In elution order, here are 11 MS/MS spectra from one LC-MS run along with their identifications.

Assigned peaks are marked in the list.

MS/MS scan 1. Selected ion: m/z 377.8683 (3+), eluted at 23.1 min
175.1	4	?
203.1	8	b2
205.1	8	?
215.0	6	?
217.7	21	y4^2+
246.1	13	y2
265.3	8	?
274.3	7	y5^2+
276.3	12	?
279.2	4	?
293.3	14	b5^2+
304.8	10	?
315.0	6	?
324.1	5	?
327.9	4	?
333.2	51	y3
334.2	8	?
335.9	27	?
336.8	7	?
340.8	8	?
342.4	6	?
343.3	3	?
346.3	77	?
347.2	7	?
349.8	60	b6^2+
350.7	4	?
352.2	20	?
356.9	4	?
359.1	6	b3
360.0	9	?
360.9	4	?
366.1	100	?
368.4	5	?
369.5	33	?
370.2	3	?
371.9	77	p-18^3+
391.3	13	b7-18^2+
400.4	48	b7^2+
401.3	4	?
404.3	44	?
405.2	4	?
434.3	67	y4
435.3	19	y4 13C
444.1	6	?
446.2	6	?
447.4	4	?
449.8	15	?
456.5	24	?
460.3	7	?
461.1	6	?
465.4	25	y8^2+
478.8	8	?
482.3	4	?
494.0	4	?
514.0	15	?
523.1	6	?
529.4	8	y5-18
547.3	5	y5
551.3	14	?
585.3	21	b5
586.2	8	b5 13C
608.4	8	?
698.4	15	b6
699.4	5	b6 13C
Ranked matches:
* SDRPELTSAR [99%]
Modifications: none
Mass error: +13.3 ppm
Backbone bonds with an ion: 6 of 9
Measured neutral mass: 1130.583 Da

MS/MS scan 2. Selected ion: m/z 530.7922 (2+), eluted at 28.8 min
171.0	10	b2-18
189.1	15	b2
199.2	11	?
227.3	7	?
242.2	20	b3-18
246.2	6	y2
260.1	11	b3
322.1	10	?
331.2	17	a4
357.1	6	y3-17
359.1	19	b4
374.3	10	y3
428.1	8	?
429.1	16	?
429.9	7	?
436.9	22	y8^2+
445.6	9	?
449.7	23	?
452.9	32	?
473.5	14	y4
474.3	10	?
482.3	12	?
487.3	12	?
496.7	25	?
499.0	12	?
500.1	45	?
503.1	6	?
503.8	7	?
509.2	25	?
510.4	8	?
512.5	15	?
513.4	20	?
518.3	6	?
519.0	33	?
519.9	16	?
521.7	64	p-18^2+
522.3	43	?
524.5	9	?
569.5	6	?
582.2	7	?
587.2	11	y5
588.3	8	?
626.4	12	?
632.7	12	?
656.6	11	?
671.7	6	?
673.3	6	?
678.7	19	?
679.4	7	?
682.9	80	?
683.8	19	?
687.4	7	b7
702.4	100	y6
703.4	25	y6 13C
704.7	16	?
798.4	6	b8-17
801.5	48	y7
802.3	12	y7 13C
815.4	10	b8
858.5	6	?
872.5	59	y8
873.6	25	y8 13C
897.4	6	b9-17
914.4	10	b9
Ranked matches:
* TSAVDNVQVK [99%]
Modifications: none
Mass error: +13.0 ppm
Backbone bonds with an ion: 8 of 9
Measured neutral mass: 1059.570 Da

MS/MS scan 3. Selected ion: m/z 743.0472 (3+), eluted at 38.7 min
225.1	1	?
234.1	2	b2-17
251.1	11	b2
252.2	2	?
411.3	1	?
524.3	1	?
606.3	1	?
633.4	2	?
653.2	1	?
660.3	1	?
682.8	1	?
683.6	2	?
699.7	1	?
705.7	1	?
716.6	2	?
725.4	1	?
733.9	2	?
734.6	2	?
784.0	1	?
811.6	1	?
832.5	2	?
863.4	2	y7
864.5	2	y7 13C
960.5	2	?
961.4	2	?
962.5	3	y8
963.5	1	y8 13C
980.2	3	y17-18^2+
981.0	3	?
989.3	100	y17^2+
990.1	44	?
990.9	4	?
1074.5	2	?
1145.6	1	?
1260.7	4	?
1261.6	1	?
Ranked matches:
* LHPGQKPEQSYVEQC[Carbamidomethyl]LTGR [90%]
Modifications: carbamidomethylation on C15
Mass error: +15.5 ppm
Backbone bonds with an ion: 3 of 18
Measured neutral mass: 2226.120 Da

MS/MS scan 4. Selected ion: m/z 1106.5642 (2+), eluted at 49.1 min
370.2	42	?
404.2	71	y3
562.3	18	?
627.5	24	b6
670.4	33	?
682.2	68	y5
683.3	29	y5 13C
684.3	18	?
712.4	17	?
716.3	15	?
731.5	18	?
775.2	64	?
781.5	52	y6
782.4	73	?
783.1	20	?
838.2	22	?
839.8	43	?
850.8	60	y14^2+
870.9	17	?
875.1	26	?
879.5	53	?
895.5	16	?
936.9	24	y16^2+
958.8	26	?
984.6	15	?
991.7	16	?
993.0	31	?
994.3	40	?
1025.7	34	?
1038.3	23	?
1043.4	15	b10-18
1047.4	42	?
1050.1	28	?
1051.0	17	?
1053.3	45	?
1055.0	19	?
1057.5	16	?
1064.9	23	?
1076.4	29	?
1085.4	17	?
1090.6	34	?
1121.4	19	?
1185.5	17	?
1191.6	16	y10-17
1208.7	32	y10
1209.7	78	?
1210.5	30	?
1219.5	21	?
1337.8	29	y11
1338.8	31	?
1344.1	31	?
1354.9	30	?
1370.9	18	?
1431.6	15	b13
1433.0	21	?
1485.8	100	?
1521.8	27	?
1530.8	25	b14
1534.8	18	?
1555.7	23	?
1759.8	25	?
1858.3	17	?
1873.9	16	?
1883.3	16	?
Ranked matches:
* VIQDGNTFEGEKIVYDTQR [99%]
Modifications: none
Mass error: +14.9 ppm
Backbone bonds with an ion: 8 of 18
Measured neutral mass: 2211.114 Da

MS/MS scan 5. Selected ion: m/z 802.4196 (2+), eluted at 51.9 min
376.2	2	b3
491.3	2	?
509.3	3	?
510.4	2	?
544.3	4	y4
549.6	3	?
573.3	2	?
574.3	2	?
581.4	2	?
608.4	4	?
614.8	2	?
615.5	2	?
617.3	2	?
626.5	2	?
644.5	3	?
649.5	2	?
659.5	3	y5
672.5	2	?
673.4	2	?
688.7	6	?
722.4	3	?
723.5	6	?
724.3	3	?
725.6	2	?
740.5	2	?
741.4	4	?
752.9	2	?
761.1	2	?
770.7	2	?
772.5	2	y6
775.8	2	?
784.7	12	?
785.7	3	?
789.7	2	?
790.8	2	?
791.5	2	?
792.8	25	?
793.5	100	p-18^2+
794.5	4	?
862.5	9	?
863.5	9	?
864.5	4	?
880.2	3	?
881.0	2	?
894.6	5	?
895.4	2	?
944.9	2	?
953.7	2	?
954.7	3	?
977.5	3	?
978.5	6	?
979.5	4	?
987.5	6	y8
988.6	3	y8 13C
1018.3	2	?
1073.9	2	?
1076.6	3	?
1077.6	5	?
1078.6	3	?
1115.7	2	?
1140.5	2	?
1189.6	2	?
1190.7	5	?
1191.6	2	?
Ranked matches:
* MEDLQSQLDKLQR [99%]
Modifications: none
Mass error: +13.1 ppm
Backbone bonds with an ion: 5 of 12
Measured neutral mass: 1602.825 Da

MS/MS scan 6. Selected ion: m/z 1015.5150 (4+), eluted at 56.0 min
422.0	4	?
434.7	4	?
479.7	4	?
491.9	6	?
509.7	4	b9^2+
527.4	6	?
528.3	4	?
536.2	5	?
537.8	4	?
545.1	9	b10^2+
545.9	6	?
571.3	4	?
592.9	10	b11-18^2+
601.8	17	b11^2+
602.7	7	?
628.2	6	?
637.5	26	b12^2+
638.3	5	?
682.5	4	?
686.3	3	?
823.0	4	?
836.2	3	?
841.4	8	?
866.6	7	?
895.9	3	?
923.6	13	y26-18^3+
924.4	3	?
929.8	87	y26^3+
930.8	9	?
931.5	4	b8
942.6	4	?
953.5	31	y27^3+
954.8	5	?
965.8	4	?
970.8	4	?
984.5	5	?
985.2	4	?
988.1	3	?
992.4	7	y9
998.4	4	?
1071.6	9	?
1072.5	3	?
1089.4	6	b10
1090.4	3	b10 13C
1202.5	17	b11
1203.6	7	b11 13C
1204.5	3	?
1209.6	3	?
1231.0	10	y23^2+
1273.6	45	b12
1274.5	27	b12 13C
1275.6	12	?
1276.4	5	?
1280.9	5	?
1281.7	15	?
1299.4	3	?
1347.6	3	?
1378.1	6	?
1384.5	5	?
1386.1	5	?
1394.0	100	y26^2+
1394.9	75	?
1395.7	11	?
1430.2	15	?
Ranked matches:
* M[Oxidation]QFQHATASALAPQTEDGDLEVVEEPQAGAVPVRPEPK [90%]
Modifications: oxidation on M1
Mass error: +15.2 ppm
Backbone bonds with an ion: 7 of 37
Measured neutral mass: 4058.031 Da

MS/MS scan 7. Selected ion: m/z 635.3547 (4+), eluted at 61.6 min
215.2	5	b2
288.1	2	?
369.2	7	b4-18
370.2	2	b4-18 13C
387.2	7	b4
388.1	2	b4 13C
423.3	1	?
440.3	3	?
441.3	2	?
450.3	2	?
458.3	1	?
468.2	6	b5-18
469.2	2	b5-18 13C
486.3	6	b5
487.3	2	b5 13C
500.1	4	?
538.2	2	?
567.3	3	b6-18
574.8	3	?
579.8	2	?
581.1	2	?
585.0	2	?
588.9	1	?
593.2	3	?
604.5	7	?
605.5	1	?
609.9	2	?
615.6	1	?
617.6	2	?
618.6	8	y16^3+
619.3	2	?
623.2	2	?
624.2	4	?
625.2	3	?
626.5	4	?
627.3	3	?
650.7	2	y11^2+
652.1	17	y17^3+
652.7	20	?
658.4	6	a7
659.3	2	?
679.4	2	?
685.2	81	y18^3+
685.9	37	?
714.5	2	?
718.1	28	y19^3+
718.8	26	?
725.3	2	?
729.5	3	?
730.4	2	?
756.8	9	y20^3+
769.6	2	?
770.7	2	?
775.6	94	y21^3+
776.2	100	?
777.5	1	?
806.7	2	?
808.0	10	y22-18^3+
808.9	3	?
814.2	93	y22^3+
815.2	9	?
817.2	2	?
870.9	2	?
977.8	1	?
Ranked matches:
* VDGDVVTLQALKDADLVNQNVRR [99%]
Modifications: none
Mass error: +13.2 ppm
Backbone bonds with an ion: 8 of 22
Measured neutral mass: 2537.390 Da

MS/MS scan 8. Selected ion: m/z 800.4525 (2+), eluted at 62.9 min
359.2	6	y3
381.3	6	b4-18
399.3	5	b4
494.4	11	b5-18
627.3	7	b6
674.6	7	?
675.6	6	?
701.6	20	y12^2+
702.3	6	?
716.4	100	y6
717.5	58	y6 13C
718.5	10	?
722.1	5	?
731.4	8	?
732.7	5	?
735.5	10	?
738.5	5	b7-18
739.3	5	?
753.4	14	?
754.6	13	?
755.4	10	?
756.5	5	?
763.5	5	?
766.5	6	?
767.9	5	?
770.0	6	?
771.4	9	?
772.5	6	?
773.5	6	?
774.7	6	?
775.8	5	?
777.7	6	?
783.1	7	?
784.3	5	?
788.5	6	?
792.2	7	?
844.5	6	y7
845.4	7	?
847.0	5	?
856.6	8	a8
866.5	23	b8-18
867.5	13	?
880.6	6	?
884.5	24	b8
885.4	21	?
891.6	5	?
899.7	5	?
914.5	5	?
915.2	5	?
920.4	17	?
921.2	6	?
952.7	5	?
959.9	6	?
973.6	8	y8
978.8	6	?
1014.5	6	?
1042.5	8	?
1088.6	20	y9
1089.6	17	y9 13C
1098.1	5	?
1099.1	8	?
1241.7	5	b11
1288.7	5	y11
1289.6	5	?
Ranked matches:
* VVLSIDEQPPYAIR [99%]
Modifications: none
Mass error: +14.8 ppm
Backbone bonds with an ion: 8 of 13
Measured neutral mass: 1598.890 Da

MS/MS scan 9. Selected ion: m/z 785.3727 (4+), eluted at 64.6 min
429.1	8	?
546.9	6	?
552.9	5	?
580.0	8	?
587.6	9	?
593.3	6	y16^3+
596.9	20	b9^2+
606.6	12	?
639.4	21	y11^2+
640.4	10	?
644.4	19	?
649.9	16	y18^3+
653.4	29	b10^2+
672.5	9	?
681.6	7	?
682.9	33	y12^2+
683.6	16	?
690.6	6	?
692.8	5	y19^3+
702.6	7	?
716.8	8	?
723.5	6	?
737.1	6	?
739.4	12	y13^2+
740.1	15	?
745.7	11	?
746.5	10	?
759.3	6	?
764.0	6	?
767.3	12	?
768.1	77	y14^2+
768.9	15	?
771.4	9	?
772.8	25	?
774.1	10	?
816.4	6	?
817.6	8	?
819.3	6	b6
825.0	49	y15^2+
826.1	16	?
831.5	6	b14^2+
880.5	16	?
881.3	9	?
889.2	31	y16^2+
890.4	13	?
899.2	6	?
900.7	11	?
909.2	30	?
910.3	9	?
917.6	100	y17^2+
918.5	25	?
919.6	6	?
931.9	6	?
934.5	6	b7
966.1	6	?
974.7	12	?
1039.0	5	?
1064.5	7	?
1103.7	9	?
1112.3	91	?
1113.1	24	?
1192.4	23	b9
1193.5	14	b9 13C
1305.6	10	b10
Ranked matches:
* FWRVDDDEELGQNGISPFDDNDKDALK [90%]
Modifications: none
Mass error: +12.8 ppm
Backbone bonds with an ion: 11 of 26
Measured neutral mass: 3137.462 Da

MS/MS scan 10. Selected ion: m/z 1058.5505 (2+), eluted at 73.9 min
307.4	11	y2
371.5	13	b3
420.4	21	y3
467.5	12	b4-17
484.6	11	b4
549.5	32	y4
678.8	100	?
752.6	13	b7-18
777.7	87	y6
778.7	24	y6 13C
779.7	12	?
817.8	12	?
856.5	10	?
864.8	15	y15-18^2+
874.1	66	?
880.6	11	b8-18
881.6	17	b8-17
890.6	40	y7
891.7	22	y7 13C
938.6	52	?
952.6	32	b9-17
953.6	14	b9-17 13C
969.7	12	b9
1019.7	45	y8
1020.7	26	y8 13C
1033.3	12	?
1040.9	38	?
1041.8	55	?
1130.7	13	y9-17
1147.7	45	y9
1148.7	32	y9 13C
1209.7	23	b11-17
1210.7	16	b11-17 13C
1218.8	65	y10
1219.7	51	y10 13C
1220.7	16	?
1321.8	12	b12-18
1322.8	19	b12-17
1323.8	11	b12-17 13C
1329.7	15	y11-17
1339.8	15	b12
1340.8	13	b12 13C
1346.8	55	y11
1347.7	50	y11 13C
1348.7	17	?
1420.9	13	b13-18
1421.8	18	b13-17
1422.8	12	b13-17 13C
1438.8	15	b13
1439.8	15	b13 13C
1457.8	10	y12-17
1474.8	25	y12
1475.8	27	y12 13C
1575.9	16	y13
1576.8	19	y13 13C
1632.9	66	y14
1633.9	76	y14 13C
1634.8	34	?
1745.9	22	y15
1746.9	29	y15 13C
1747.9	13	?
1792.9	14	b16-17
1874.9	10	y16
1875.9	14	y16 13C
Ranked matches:
* QIEIGTQQAQEIVEEIC[Carbamidomethyl]K [99%]
Modifications: carbamidomethylation on C17
Mass error: +16.4 ppm
Backbone bonds with an ion: 15 of 17
Measured neutral mass: 2115.086 Da

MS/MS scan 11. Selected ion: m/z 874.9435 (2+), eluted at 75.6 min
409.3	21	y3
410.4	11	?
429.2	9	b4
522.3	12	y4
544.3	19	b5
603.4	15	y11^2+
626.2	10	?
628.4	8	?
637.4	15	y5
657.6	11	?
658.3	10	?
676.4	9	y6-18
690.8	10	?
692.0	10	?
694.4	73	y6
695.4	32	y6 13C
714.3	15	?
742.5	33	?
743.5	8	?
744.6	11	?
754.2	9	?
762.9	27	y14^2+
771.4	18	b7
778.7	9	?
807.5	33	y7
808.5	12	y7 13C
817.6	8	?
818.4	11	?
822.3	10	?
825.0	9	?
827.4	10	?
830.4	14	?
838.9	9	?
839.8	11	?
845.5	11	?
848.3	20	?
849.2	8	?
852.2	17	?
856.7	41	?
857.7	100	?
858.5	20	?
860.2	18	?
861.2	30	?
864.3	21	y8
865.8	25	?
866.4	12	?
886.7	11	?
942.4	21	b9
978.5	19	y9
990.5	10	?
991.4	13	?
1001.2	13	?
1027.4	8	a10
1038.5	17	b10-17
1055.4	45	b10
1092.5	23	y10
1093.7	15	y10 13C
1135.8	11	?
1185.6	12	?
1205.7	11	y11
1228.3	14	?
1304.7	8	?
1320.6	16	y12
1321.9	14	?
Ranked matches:
* [Gln->pyro-Glu]-QIGFDLNNGIGDLYAR [99%]
Modifications: cyclisation to pyroglutamate on the N-terminus
Mass error: +11.1 ppm
Backbone bonds with an ion: 11 of 15
Measured neutral mass: 1747.872 Da

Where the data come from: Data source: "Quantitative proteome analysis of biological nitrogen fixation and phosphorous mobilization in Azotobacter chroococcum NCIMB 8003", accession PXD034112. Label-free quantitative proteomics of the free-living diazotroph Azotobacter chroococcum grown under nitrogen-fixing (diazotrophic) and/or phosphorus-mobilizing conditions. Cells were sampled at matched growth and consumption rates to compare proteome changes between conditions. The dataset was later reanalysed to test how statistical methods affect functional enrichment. Cells washed in phosphate buffer, sonicated, proteins precipitated with 2D Clean-Up kit, resuspended in urea buffer; label-free LC-MS/MS on Orbitrap Fusion. Sample details: organism: Azotobacter chroococcum; strain: NCIMB 8003; material: cells. The digest was prepared with trypsin. Spectra from Orbitrap Fusion, fragmentation method CID. The fragment scans are low resolution (about ±0.5 m/z).